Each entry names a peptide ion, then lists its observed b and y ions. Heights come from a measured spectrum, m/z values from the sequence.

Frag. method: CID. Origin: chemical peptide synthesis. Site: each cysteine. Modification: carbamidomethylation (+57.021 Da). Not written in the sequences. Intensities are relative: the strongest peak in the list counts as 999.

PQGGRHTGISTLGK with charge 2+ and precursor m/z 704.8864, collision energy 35
  (204.134,55) "y_2"
  (226.119,68) "b_2"
  (283.140,14) "b_3"
  (317.218,150) "y_3"
  (396.199,55) "b_8++"
  (418.266,123) "y_4"
  (452.741,315) "b_9++"
  (457.259,14) "y_9++"
  (496.263,287) "b_5"
  (505.298,547) "y_5"
  (546.781,287) "b_11++"
  (563.820,41) "y_11++"
  (592.331,342) "y_12++"
  (603.323,766) "b_12++"
  (618.382,192) "y_6"
  (631.834,999) "b_13++"
  (633.322,233) "b_6"
  (656.360,219) "y_13++"
  (675.404,301) "y_7"
  (734.369,82) "b_7"
  (776.451,178) "y_8"
  (791.391,110) "b_8"
  (904.475,794) "b_9"
  (913.510,164) "y_9"
  (991.507,82) "b_10"
  (1092.554,96) "b_11"
  (1126.633,27) "y_11"
  (1183.654,233) "y_12"
  (1205.639,315) "b_12"
  (1262.660,82) "b_13"

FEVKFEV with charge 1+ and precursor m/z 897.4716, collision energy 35
  (277.118,150) "b_2"
  (376.187,180) "b_3"
  (394.197,30) "y_3"
  (504.282,320) "b_4"
  (522.292,250) "y_4"
  (621.361,460) "y_5"
  (651.350,809) "b_5"
  (750.403,50) "y_6"
  (780.393,999) "b_6"

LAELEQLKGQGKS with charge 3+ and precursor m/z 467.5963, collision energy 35
  (185.128,153) "b_2"
  (302.674,24) "y_6++"
  (314.171,35) "b_3"
  (359.216,12) "y_7++"
  (423.246,35) "y_8++"
  (427.255,24) "b_4"
  (476.246,24) "y_5"
  (487.767,106) "y_9++"
  (544.309,200) "y_10++"
  (556.298,24) "b_5"
  (608.830,999) "y_11++"
  (644.349,329) "y_12++"
  (648.370,24) "b_12++"

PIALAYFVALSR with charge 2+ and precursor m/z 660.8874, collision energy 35
  (211.144,130) "b_2"
  (262.151,90) "y_2"
  (282.181,310) "b_3"
  (375.235,210) "y_3"
  (395.265,220) "b_4"
  (446.272,300) "y_4"
  (466.302,310) "b_5"
  (520.300,20) "y_9++"
  (545.341,250) "y_5"
  (555.819,10) "y_10++"
  (629.366,260) "b_6"
  (692.409,480) "y_6"
  (776.434,150) "b_7"
  (855.472,999) "y_7"
  (875.503,160) "b_8"
  (926.509,889) "y_8"
  (946.540,220) "b_9"
  (1039.594,320) "y_9"
  (1059.624,140) "b_10"
  (1110.631,799) "y_10"
  (1146.656,40) "b_11"
  (1223.715,30) "y_11"

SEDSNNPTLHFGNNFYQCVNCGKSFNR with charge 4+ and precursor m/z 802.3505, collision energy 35
  (332.109,34) "b_3"
  (511.563,17) "y_12+++"
  (541.264,17) "y_9++"
  (621.773,51) "b_11++"
  (647.227,68) "b_6"
  (655.621,17) "y_16+++"
  (685.309,135) "y_11++"
  (704.644,34) "y_17+++"
  (707.305,34) "b_13++"
  (708.379,17) "y_6"
  (744.279,68) "b_7"
  (750.330,152) "y_18+++"
  (764.327,34) "b_14++"
  (766.840,322) "y_12++"
  (788.025,85) "y_19+++"
  (821.708,51) "y_20+++"
  (837.861,68) "b_15++"
  (840.375,102) "y_13++"
  (854.058,610) "y_21+++"
  (892.073,288) "y_22+++"
  (895.380,34) "b_23+++"
  (897.396,68) "y_14++"
  (919.392,34) "b_16++"
  (924.391,51) "b_24+++"
  (954.417,68) "y_15++"
  (959.098,254) "y_24+++"
  (982.452,34) "y_8"
  (983.422,85) "b_17++"
  (997.440,999) "y_25+++"
  (1040.454,17) "y_26+++"
  (1056.462,68) "y_17++"
  (1095.470,17) "b_10"
  (1124.992,51) "y_18++"

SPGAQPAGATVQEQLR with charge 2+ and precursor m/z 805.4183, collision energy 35
  (242.114,10) "b_3"
  (313.151,30) "b_4"
  (416.262,20) "y_3"
  (441.209,130) "b_5"
  (545.304,30) "y_4"
  (585.317,100) "y_11++"
  (609.299,30) "b_7"
  (649.347,30) "y_12++"
  (666.321,10) "b_8"
  (673.363,80) "y_5"
  (713.376,10) "y_14++"
  (737.358,30) "b_9"
  (761.902,50) "y_15++"
  (772.431,50) "y_6"
  (873.479,120) "y_7"
  (937.474,20) "b_11"
  (944.516,50) "y_8"
  (1001.537,150) "y_9"
  (1065.532,10) "b_12"
  (1072.575,50) "y_10"
  (1169.627,999) "y_11"
  (1297.686,60) "y_12"
  (1425.745,20) "y_14"
  (1435.718,10) "b_15"

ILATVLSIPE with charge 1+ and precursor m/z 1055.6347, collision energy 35
  (358.197,264) "y_3"
  (445.229,294) "y_4"
  (498.329,470) "b_5"
  (558.313,206) "y_5"
  (611.413,323) "b_6"
  (657.382,118) "y_6"
  (698.445,999) "b_7"
  (758.429,88) "y_7"
  (811.529,88) "b_8"
  (829.467,88) "y_8"
  (942.551,147) "y_9"